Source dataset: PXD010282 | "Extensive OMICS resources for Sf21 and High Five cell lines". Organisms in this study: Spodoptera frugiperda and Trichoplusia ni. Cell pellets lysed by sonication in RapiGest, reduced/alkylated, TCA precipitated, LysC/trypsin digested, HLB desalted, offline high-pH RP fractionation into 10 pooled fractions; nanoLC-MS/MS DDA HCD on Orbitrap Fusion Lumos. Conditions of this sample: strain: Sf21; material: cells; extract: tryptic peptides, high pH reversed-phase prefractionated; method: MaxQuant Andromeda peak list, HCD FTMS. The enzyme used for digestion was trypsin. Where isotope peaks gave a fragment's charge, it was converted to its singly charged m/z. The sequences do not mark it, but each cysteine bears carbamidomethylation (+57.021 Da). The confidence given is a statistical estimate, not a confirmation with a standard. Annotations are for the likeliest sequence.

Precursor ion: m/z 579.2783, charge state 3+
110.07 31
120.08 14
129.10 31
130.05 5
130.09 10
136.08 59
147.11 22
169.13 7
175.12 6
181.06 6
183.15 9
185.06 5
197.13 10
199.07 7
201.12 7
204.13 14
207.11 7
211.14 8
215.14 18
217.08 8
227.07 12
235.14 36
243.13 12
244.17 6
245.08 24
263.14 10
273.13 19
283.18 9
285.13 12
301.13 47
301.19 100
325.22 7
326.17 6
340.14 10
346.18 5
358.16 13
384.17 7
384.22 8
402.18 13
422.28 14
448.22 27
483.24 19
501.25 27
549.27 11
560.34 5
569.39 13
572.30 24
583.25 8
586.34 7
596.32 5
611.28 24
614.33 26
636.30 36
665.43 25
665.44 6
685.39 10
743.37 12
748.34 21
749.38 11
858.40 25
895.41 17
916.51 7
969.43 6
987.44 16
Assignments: 110.07 (immonium H), 129.10 (y1-H2O), 130.09 (y1-NH3), 136.08 (immonium Y), 147.11 (y1), 201.12 (int. TV), 204.13 (y2), 215.14 (int. LE-CO), 217.08 (int. ED-CO), 227.07 (int. ED-H2O), 243.13 (int. LE), 245.08 (int. ED), 273.13 (a2), 283.18 (y3-H2O), 301.13 (b2), 301.19 (y3), 358.16 (int. LED), 384.17 (b3-H2O), 384.22 (y4-CH4SO), 402.18 (b3), 483.24 (b4-H2O), 501.25 (b4), 549.27 (y5), 572.30 (y6-CH4SO), 596.32 (b5-H2O), 614.33 (b5), 636.30 (y6), 685.39 (y7-CH4SO), 743.37 (b6), 749.38 (y7), 858.40 (b7), 969.43 (b8-H2O), 987.44 (b8)
Peptide: HYTVLEDELSTM[Oxidation]PGK, probability 99%
Modified residues: oxidation on M12
Order not shown by the fragments: H1-Y2, T11-M12